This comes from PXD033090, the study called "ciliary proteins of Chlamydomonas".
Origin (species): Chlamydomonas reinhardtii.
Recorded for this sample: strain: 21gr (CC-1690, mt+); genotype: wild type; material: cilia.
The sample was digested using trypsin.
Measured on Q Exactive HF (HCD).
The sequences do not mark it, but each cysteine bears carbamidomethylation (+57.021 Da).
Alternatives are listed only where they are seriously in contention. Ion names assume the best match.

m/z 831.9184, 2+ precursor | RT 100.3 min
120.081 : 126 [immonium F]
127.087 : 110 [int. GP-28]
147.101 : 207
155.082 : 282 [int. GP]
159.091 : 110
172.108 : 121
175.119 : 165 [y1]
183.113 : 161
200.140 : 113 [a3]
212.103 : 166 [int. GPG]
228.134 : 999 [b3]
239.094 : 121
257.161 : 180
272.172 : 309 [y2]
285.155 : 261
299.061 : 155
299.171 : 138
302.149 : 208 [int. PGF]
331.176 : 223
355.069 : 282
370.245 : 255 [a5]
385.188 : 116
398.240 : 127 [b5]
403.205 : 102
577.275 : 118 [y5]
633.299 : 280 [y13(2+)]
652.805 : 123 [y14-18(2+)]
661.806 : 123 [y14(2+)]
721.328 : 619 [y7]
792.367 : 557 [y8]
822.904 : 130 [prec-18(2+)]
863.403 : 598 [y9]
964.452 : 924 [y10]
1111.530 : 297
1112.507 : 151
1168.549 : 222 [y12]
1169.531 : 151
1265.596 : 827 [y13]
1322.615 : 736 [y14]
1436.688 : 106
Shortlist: {"AGVLGPGFTAAGSSSMPR": "99%"}
Modified residues: none
Chemical formula: C71H115N21O23S
Mass error: +1.6 ppm
Intensity explained: 74%
Bonds covered: 11 of 17
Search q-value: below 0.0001
From protein: 1,3-beta-glucan synthase (CHLRE_13g574900v5, A0A2K3CZX6)
Residues: 1348-1365
Protein's organism: Chlamydomonas reinhardtii
Order not fixed by the main ion series: A1-V3, G7-F8, G12-S13, S14-M16